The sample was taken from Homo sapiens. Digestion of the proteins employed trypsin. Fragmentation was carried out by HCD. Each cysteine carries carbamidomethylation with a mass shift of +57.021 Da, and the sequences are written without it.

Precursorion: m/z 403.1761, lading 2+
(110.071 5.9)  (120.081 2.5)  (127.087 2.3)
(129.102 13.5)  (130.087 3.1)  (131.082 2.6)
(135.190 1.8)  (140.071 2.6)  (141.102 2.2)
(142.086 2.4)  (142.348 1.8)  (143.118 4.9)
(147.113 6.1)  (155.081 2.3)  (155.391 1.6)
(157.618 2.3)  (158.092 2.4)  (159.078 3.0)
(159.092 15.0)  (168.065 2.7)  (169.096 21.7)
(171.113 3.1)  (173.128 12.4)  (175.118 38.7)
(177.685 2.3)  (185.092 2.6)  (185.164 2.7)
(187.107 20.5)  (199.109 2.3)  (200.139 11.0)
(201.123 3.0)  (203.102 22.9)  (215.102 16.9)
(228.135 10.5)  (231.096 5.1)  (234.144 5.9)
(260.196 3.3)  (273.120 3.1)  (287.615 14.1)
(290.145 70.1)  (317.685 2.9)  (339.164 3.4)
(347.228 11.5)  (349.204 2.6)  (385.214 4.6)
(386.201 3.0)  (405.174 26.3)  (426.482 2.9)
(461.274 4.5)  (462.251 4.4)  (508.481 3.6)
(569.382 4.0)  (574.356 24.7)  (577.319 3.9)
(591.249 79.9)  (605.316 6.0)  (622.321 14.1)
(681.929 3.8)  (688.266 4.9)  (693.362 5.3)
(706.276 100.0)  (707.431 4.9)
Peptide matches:
  VDWDDR: confident
PTMs: none
Molecular formula: C34H48N10O13
Calculated mass: 804.3402 Da
Matched intensity: 58%
Bond coverage: 5 of 5
Assigned peaks: 175.118 y(1) | 290.145 y(2) | 405.174 y(3) | 591.249 y(4) | 706.276 y(5) | 215.102 b(2) | 158.092 y(1)-NH3 | 273.120 y(2)-NH3 | 287.615 y(4)-NH3++ | 688.266 y(5)-H2O | 187.107 a(2) | 159.092 imm W